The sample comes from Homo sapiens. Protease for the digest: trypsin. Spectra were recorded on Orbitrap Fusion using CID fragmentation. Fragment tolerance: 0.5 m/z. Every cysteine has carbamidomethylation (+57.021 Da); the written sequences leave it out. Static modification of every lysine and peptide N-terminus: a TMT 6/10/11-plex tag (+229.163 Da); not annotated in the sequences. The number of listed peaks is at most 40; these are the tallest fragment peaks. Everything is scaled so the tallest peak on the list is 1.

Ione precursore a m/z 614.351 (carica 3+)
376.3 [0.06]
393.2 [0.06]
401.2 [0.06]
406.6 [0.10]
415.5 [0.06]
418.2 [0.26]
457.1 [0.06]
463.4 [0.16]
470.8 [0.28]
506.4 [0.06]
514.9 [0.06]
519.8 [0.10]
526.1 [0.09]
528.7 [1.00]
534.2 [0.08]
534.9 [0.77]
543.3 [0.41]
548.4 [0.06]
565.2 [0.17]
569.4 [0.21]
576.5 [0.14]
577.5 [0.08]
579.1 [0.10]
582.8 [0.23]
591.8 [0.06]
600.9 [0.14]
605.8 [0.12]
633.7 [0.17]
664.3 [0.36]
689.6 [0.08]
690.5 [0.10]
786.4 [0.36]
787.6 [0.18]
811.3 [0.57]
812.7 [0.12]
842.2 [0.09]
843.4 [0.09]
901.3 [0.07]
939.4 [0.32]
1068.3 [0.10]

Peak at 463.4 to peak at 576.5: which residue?
The difference is 113.1, which corresponds to leucine or isoleucine (L/I), residue mass 113.1.

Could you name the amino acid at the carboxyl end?
That is lysine (K).

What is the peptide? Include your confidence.
1) ICATHQDPLLSK: 99%

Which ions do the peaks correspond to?
376.3	y1
463.4	y2
470.8	b6++
506.4	y7-H2O++
528.7	b7++
576.5	y3
633.7	b9++
689.6	y4
786.4	y5
812.7	b5

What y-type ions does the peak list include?
y1, y2, y3, y4 and y5.

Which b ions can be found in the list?
b5, b6, b7 and b9.

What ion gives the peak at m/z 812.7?
The peak at m/z 812.7 comes from b5, that is, the first 5 residues (ICATH), charge 1+.

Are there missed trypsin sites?
There are none.